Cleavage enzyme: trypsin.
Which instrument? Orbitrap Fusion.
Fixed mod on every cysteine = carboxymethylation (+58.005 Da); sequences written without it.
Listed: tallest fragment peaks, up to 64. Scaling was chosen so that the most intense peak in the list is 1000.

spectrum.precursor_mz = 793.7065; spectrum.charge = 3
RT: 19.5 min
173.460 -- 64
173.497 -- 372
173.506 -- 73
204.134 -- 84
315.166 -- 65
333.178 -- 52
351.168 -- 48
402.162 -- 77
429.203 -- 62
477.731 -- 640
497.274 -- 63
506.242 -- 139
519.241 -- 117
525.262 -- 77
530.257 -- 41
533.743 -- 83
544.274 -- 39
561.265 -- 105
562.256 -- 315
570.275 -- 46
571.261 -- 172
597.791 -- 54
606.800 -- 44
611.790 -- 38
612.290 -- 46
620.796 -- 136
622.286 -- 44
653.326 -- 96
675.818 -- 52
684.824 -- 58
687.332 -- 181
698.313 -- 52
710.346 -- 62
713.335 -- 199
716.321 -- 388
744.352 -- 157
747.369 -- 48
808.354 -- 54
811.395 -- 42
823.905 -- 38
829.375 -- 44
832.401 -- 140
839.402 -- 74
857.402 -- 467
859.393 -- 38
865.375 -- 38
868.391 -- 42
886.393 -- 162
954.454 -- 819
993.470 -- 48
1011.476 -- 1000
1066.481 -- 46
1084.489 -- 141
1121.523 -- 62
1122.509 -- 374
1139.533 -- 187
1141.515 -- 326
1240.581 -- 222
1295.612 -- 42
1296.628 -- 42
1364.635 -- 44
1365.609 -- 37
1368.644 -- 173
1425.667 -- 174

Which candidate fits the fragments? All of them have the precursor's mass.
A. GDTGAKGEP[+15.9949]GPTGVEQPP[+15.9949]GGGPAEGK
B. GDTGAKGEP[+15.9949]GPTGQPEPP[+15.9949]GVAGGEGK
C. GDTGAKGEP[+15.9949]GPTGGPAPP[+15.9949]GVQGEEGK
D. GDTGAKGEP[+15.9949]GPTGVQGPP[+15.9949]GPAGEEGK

Pick D, GDTGAKGEP[+15.9949]GPTGVQGPP[+15.9949]GPAGEEGK.

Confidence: highly likely
Fragment annotation:
- 204.134: y2
- 315.166: y3-H2O
- 333.178: y3
- 402.162: b5
- 429.203: y9^2
- 477.731: y10^2
- 506.242: y11^2
- 519.241: y5
- 530.257: b6
- 533.743: b12-H2O^2
- 561.265: y12-H2O^2
- 562.256: b13-H2O^2
- 570.275: y12^2
- 571.261: b13^2
- 611.790: b14-H2O^2
- 612.290: b14-H2O^2 iso1
- 620.796: b14^2
- 675.818: b15-H2O^2
- 684.824: b15^2
- 687.332: y7
- 698.313: b8-H2O
- 713.335: b16^2
- 716.321: b8
- 744.352: y8
- 747.369: y16^2
- 829.375: b9
- 832.401: y18^2
- 857.402: y9
- 868.391: b10-H2O
- 886.393: b10
- 954.454: y10
- 993.470: y11-H2O
- 1011.476: y11
- 1066.481: b12-H2O
- 1084.489: b12
- 1121.523: y12-H2O
- 1122.509: y12-NH3
- 1139.533: y12
- 1141.515: b13
- 1240.581: b14
- 1295.612: y14
- 1368.644: b15
- 1425.667: b16